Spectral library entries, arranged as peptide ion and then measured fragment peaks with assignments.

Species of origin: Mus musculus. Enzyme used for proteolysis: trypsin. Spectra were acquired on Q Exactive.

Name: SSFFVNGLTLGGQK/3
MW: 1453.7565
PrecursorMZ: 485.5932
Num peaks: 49
84.0446 7 Q-NH3 immonium
84.0803 16 K-NH3 immonium
86.0965 100 L/I immonium
87.0549 7 N immonium
101.0703 5 Q immonium
102.0549 8
120.0803 61 F immonium
129.0660 6
129.1022 17 y1-H2O
130.0861 4 y1-NH3
136.0758 2
143.1172 2
147.0759 15 a2
147.1116 8 y1
175.0711 9 b2
187.1434 13 internal-LT-CO
199.1797 19
215.1375 4 internal-LT
219.1475 7
227.1757 7
240.1320 3
257.1621 2 y2-H2O
258.1430 3 y2-NH3
267.1505 7 internal-FF-CO
284.1365 4
295.1418 5 internal-FF
304.1300 10 b3-H2O
322.1402 4 b3
332.1931 4 y3
361.1814 1
372.1840 1 y4-NH3
383.2054 2
389.2099 26 y4
469.2046 4 b4
502.2986 12 y5
529.3141 8
530.3100 3
603.3481 23 y6
630.3580 4
716.4385 2 y7
739.3495 2 b7
743.4469 9
773.4602 4 y8
852.4603 3
869.4747 1 y9-H2O
870.4727 2 y9-NH3
887.4799 2 y9
968.5639 1 y10-H2O
1070.8984 1
Estimated confidence: 0.99